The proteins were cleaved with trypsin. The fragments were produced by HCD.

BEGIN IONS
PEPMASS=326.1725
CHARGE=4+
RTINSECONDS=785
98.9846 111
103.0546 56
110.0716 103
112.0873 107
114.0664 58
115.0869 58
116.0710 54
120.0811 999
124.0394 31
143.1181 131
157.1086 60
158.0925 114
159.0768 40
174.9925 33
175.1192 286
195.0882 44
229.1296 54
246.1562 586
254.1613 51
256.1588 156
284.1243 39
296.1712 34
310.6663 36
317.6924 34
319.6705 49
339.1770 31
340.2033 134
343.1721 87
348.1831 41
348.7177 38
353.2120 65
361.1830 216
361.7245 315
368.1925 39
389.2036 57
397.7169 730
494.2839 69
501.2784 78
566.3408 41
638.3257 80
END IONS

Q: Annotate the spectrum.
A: 175.1192 y1, 246.1562 y2, 361.1830 y3, 254.1613 b2, 256.1588 b4^2+, 340.2033 b6^2+, 397.7169 b7^2+, 157.1086 y1-H2O, 158.0925 y1-NH3, 229.1296 y2-NH3, 343.1721 y3-H2O, 494.2839 b4-NH3, 296.1712 b5-NH3^2+, 389.2036 b7-NH3^2+, 284.1243 int. PAD, 638.3257 int. PTRPAD, 112.0873 immonium R-NH3, 120.0811 immonium F

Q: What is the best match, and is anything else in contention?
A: RPTRPADFDAR
ID confidence: 99%

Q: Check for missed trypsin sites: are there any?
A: None.

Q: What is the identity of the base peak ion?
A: The peak at m/z 120.0811 is assigned to immonium F, which represents the immonium ion of phenylalanine.

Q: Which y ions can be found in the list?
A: y1, y2 and y3.

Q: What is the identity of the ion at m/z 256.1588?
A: m/z: 256.1588 | Ion: b4^2+ | Description: the first 4 residues (RPTR), charge 2+